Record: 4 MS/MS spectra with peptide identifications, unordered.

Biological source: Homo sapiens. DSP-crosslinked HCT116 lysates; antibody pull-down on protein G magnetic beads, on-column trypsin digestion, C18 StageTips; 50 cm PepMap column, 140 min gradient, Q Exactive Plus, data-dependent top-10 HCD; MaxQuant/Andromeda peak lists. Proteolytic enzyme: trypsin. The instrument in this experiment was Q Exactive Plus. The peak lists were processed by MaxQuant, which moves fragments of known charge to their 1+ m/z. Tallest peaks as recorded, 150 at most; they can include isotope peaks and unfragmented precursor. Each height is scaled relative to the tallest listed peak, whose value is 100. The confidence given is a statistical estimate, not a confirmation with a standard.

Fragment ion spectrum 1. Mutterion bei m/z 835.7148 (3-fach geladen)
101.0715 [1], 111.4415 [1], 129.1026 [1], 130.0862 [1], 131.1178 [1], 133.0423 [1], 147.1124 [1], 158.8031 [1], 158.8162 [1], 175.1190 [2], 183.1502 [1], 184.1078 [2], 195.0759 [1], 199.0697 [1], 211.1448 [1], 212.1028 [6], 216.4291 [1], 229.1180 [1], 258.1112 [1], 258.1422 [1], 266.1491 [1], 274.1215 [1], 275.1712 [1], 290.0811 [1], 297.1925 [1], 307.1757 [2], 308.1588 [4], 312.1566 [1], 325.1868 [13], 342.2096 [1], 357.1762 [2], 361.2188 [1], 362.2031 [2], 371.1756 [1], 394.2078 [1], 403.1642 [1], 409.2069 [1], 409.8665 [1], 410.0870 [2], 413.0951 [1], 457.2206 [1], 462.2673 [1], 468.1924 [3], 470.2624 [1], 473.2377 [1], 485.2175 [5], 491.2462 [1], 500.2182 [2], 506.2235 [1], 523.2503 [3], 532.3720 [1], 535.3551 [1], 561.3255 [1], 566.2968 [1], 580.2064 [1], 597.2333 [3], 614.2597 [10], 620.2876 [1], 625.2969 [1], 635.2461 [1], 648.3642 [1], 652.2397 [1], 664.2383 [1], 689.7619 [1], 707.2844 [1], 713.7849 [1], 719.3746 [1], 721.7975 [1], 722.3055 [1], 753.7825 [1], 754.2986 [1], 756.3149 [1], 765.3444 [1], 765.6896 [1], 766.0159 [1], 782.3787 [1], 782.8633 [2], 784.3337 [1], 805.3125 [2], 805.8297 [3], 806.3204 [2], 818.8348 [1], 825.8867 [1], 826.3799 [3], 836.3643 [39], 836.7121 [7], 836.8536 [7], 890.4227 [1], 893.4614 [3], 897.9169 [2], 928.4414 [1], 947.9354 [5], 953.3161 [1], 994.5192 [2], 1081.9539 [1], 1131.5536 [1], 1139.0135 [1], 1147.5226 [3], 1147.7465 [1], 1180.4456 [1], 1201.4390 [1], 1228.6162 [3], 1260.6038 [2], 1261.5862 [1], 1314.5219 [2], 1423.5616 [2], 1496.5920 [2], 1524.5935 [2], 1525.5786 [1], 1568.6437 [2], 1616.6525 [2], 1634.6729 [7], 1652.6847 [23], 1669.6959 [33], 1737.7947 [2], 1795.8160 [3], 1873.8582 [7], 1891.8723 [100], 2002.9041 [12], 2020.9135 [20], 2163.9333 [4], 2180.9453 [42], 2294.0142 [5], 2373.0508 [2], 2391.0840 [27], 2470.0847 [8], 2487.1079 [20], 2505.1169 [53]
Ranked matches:
1) NPLC(cam)EPGSSGGSSGSHTSSASVTSVR 90%
Error: +1.1 ppm
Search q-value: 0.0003
Organism: Homo sapiens
Stretches of unproven order: S9-H16, S18-A20, S21-V22, S24-V25
Fragment matches: 133.0423: imm. C(cam) | 175.1190: y1 | 183.1502: internal-PL-CO | 184.1078: a2 | 195.0759: b2-NH3 | 211.1448: internal-PL | 212.1028: b2 | 258.1422: internal-ASV | 274.1215: internal-LC(cam) | 290.0811: internal-C(cam)E | 297.1925: a3 | 307.1757: b3-H2O | 308.1588: b3-NH3 | 325.1868: b3 | 361.2188: y3 | 371.1756: internal-PLC(cam) | 403.1642: internal-LC(cam)E | 457.2206: a4 | 462.2673: y4 | 468.1924: b4-NH3 | 485.2175: b4 | 500.2182: internal-PLC(cam)E | 597.2333: b5-NH3 | 614.2597: b5 | 648.3642: y6 | 756.3149: b16++ | 765.3444: y24+++ | 825.8867: y18++ | 893.4614: y9 | 897.9169: y20++ | 994.5192: y10 | 1139.0135: y24-NH3++ | 1147.5226: y24++ | 1737.7947: y19 | 1873.8582: y21-H2O | 1891.8723: y21 | 2002.9041: y22-H2O | 2020.9135: y22 | 2163.9333: y23-NH3 | 2180.9453: y23 | 2294.0142: y24 | 2391.0840: y25 | 2505.1169: parent

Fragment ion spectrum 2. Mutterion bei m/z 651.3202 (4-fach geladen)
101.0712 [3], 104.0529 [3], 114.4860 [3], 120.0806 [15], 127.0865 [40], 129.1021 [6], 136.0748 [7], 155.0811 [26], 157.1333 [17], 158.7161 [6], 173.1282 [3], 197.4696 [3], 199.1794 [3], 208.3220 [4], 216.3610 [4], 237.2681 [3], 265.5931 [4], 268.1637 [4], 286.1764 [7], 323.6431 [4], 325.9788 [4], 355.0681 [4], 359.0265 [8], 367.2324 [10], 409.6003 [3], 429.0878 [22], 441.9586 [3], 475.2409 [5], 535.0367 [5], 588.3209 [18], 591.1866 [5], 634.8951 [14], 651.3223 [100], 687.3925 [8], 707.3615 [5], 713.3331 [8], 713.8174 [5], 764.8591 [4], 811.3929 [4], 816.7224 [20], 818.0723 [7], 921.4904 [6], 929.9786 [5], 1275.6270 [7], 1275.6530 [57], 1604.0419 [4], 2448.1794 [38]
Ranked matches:
1) GPPLREGEELVMDEEAYVLYHR 90%
Error: -0.6 ppm
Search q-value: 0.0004
Organism: Homo sapiens
Stretches of unproven order: G1-P2, P3-V11, M12-E15, A16-Y17, Y20-R22
Fragment matches: 104.0529: imm. M | 127.0865: a2 | 136.0748: imm. Y | 155.0811: b2 | 475.2409: y3 | 588.3209: y4 | 651.3223: parent++++ | 687.3925: y5 | 713.3331: y11++ | 816.7224: y20+++ | 921.4904: y7 | 2448.1794: y20

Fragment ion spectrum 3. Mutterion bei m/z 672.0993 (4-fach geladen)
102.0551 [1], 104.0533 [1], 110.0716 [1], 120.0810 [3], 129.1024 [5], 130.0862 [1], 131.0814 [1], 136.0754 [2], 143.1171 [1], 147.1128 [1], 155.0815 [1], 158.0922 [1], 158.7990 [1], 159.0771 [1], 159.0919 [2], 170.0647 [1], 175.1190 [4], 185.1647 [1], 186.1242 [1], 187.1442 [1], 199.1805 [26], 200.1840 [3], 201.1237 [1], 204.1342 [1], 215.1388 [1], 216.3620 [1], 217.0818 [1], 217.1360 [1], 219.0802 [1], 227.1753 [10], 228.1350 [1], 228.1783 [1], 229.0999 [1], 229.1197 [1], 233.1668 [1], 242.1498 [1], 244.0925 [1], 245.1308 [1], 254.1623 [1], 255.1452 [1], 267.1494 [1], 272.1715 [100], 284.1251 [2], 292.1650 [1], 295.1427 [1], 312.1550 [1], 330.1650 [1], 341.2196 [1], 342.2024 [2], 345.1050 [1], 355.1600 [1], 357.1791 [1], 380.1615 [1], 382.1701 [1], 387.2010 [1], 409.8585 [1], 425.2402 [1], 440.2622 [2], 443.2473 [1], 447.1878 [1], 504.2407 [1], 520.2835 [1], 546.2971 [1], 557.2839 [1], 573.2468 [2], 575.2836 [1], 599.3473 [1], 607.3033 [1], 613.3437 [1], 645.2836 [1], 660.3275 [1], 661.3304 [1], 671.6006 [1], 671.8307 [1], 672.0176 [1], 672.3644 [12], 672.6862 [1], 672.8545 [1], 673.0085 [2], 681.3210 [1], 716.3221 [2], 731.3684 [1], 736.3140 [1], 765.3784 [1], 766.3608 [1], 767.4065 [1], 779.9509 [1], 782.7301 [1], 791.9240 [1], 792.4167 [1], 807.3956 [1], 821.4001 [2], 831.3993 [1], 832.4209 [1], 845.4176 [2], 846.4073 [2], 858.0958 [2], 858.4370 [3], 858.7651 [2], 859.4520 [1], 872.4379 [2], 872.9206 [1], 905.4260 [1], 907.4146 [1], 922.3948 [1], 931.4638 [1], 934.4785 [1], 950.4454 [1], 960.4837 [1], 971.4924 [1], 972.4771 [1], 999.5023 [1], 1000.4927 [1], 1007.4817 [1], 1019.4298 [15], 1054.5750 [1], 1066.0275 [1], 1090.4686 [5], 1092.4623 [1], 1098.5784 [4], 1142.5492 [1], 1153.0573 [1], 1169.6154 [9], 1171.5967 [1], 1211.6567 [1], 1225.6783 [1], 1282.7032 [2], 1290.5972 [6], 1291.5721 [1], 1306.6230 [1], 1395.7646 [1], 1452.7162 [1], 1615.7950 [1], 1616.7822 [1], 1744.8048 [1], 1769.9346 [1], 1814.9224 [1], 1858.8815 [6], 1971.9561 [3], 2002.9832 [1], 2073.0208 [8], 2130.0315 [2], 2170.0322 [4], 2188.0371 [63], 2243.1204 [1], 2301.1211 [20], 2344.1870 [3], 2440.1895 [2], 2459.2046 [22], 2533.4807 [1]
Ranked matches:
1) ILDTIDIVRDAVAPGEYKAEEDPR 90%
Error: +0.9 ppm
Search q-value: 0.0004
Organism: Homo sapiens
Stretches of unproven order: D6-A11, P14-E16, Y17-K18
Fragment matches: 102.0551: imm. E | 136.0754: imm. Y | 155.0815: internal-PG | 158.0922: y1-NH3 | 175.1190: y1 | 187.1442: internal-TI-CO | 199.1805: a2 | 200.1840: a2 13C | 201.1237: internal-LD-CO | 215.1388: internal-TI | 217.0818: internal-DT | 227.1753: b2 | 228.1783: b2 13C | 229.1197: internal-LD | 242.1498: internal-AVA | 254.1623: y2-H2O | 255.1452: y2-NH3 | 272.1715: y2 | 284.1251: internal-PGE | 292.1650: internal-YK | 312.1550: internal-LDT-H2O | 330.1650: internal-LDT | 342.2024: b3 | 355.1600: internal-APGE | 357.1791: internal-DAVA | 387.2010: y3 | 425.2402: b4-H2O | 443.2473: b4 | 447.1878: internal-PGEY | 504.2407: y8++ | 575.2836: internal-PGEYK | 613.3437: b11++ | 645.2836: y5 | 681.3210: y12++ | 716.3221: y6 | 858.0958: y23+++ | 858.4370: y23+++ 13C | 858.7651: y23+++ 13C2 | 999.5023: y18-NH3++ | 1007.4817: y8 | 1225.6783: b11 | 1290.5972: y11 | 2130.0315: y19 | 2243.1204: y20 | 2344.1870: y21 | 2459.2046: y22

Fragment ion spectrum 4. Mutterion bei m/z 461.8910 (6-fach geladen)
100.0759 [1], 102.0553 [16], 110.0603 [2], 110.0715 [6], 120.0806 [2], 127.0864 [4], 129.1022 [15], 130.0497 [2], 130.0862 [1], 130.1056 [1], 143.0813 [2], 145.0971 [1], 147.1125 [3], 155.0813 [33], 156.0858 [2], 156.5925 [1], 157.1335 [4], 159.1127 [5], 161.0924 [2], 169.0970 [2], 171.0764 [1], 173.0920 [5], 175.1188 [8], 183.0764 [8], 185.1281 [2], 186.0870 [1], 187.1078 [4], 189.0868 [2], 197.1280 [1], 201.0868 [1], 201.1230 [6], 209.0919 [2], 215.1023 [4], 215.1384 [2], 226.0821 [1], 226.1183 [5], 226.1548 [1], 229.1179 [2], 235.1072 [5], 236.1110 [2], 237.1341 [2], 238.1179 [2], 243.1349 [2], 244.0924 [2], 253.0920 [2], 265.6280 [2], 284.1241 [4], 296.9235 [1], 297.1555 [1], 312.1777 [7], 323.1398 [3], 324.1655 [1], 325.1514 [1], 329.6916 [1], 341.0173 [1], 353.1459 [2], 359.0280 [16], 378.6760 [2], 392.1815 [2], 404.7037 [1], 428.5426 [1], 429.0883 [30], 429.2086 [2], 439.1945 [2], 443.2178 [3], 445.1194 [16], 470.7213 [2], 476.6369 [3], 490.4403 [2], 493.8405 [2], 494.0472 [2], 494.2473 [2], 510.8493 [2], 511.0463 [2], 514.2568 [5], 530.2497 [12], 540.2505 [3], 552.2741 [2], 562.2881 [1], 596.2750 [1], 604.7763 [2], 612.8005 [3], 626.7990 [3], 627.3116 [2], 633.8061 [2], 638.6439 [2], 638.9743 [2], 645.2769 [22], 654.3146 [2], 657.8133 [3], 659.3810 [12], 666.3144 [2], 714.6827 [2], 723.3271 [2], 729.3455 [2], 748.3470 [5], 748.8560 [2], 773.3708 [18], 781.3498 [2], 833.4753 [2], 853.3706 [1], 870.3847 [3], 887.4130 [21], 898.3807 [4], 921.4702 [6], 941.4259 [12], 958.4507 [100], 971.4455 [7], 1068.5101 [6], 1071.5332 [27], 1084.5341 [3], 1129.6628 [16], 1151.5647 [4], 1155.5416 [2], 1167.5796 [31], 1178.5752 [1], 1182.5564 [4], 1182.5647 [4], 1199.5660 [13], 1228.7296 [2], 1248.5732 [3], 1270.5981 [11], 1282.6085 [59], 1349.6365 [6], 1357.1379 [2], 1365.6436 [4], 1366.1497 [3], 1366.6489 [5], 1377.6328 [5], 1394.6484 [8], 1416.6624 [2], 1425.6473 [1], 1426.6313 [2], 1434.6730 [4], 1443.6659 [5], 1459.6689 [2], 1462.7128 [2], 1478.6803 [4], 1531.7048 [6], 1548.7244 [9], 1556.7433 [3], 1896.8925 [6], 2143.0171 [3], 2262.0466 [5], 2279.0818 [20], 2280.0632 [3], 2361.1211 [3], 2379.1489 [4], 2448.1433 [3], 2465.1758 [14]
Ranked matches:
1) EATSVHDLNDKLENEIANKDSMHR 99%
Error: -0.6 ppm
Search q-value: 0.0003
Organism: Homo sapiens
Stretches of unproven order: E1-A2, S4-V5, D7-L8, N9-D10, N14-E15
Fragment matches: 102.0553: a1 | 110.0715: imm. H | 156.5925: y2++ | 157.1335: internal-IA-CO | 159.1127: internal-SV-CO | 161.0924: internal-TS-CO | 169.0970: internal-SV-H2O | 171.0764: internal-TS-H2O | 173.0920: a2 | 175.1188: y1 | 183.0764: b2-H2O | 185.1281: internal-IA | 186.0870: internal-AN | 187.1078: internal-SV | 189.0868: internal-TS | 201.0868: b2 | 201.1230: internal-DL-CO | 215.1384: internal-LE-CO | 226.0821: internal-EN-H2O | 229.1179: internal-DL | 237.1341: internal-VH | 243.1349: internal-LE | 244.0924: internal-EN | 253.0920: internal-HD | 265.6280: y4++ | 284.1241: b3-H2O | 312.1777: y2 | 323.1398: y5++ | 324.1655: internal-SVH | 378.6760: y6-NH3++ | 428.5426: y22^6 | 429.2086: internal-ANKD | 439.1945: internal-SVHD | 443.2178: y3 | 470.7213: y8-H2O++ | 530.2497: y4 | 562.2881: y14+++ | 638.6439: y16+++ | 638.9743: y16+++ 13C | 645.2769: y5 | 657.8133: y11++ | 714.6827: y18+++ | 773.3708: y6 | 870.3847: y7-NH3 | 887.4130: y7 | 941.4259: y8-NH3 | 958.4507: y8 | 1071.5332: y9 | 1182.5647: y10-H2O | 1425.6473: y12-H2O | 1426.6313: y12-NH3 | 1434.6730: b13-H2O | 1443.6659: y12 | 1548.7244: b14-H2O | 1556.7433: y13 | 1896.8925: y16-NH3 | 2262.0466: y19-NH3 | 2279.0818: y19 | 2361.1211: y20-NH3 | 2448.1433: y21-NH3 | 2465.1758: y21